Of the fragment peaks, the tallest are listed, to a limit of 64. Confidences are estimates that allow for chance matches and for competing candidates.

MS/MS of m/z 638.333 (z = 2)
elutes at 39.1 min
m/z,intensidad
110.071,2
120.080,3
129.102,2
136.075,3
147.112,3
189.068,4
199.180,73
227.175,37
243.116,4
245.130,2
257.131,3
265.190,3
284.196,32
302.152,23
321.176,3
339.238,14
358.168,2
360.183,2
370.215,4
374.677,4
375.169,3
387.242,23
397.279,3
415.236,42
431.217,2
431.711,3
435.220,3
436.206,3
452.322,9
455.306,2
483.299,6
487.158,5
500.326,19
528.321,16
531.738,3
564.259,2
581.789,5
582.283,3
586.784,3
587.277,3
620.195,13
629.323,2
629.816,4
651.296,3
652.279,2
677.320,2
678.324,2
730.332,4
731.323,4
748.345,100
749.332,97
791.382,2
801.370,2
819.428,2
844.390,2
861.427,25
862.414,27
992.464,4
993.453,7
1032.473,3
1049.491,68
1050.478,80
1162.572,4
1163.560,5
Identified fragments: 129.102 -> y1-H2O; 147.112 -> y1; 189.068 -> int. GM; 199.180 -> a2; 227.175 -> b2; 245.130 -> int. ML; 284.196 -> b3; 302.152 -> int. LGM; 321.176 -> y3; 374.677 -> y7^2; 387.242 -> a4; 415.236 -> b4; 431.217 -> y8^2; 435.220 -> y4; 500.326 -> a5; 528.321 -> b5; 564.259 -> y5; 581.789 -> y11^2; 629.323 -> parent-H2O^2; 629.816 -> parent-NH3^2; 651.296 -> y6; 730.332 -> y7-H2O; 731.323 -> y7-NH3; 748.345 -> y7; 861.427 -> y8; 992.464 -> y9; 1032.473 -> y10-NH3; 1049.491 -> y10; 1162.572 -> y11
Top hit: LLGMLPSENSSK
Confidence in the match: very strong, 99%
Modifications: none; Elemental formula: C54H94N14O19S; Theoretical neutral mass: 1274.6540 Da; Share of listed intensity explained: 61%; Backbone bonds with an ion: 10 of 11; Observed mass: 1274.651 Da

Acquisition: Conditions of this sample: run type: standard. Spectra were acquired by HCD fragmentation. The peptides are synthetic standards.